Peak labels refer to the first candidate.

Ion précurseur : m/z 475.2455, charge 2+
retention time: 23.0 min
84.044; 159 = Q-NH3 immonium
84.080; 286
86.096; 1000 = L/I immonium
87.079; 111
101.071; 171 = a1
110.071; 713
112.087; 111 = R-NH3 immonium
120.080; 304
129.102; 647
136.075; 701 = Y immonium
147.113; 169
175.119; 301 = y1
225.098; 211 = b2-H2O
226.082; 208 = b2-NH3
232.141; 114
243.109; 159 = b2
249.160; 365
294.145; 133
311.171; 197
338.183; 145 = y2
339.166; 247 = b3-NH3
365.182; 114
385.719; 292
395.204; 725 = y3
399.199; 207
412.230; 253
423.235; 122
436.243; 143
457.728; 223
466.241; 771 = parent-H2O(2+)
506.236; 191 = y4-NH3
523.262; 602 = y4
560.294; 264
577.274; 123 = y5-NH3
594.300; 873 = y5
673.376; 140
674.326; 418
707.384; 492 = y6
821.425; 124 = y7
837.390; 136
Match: QNLAQGYR 99%
Error: -1.3 ppm
Explained intensity: 58%
Backbone bonds with an ion: 7 of 7
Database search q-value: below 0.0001
Stretches of unproven order: none

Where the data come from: Sample source (organism): Prevotella intermedia ATCC 25611 = DSM 20706. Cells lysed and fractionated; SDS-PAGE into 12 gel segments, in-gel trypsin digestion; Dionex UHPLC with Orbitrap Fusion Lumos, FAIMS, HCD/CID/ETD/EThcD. Sample conditions: strain: ATCC 25611. Cleaved with trypsin. Recorded on Orbitrap Fusion Lumos.